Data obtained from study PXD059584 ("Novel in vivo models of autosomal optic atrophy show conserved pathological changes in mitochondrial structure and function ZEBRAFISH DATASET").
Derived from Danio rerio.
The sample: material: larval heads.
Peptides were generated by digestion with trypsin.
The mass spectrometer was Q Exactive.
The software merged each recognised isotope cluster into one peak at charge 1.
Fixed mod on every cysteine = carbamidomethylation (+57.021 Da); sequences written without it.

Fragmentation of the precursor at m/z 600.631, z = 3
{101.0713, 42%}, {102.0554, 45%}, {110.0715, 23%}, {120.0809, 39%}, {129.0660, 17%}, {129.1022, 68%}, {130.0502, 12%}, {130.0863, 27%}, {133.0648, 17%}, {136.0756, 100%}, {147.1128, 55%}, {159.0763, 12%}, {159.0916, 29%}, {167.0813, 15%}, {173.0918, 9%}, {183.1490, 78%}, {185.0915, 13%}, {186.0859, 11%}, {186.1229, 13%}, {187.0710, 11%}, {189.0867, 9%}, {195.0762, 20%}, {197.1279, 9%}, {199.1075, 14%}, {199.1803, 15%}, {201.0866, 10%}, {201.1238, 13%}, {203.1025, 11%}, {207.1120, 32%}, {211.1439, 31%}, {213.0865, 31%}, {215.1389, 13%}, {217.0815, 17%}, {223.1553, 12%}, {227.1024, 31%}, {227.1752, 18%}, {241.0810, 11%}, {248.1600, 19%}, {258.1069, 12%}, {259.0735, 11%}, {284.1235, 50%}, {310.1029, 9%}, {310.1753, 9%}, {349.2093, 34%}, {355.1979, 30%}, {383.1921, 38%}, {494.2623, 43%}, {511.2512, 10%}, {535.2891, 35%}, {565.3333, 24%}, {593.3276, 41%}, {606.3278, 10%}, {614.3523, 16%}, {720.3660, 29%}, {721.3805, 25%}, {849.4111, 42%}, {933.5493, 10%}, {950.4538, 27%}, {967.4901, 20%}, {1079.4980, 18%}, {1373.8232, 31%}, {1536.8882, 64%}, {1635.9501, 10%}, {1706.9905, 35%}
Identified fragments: y1 = 147.11, y2 = 248.16, y3 = 349.21, y4 = 535.29, y5 = 606.33, y6 = 720.37, y7 = 849.41, y8 = 950.45, y9 = 1079.50, b2 = 211.14, b5 = 494.26, b6 = 593.33, b7 = 721.38, y1-H2O = 129.10, y1-NH3 = 130.09, a2 = 183.15, a6 = 565.33, PEG internal = 284.12, PEGV internal = 383.19, PEGVQ internal = 511.25, Imm-Q = 101.07, Imm-E = 102.06, Imm-W = 159.09
Best hit: PLPEGVQETENAWTTK
Match confidence: confident, 99%
Modified residues: none
Explained intensity: 50%
Cleavages seen: 12 of 15
Neutral mass: 1798.871 Da
Stretches of unproven order: P1-L2, P3-G5